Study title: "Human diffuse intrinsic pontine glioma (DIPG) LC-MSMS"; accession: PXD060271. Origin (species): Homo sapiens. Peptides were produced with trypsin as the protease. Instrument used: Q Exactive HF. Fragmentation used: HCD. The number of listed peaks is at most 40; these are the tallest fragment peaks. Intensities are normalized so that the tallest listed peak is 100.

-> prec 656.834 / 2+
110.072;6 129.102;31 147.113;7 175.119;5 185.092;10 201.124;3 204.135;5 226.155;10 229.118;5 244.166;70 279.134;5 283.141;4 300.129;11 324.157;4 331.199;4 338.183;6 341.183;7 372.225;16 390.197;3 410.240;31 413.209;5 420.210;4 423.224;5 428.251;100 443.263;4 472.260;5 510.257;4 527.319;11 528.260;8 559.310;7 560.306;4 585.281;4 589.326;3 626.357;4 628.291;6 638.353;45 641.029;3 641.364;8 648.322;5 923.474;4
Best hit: (+57.02)-RPDQQLQGEGK [speculative]; RPDQQLQGE(+57.02)GK [speculative]; RPD(+57.02)QQLQGEGK [speculative]
Observed mass: 1311.653 Da
Fragment assignments (best match): y1-18 = 129.102, y1 = 147.113, y2 = 204.135, y4 = 390.197, prec-17^2+ = 648.322, b7 = 923.474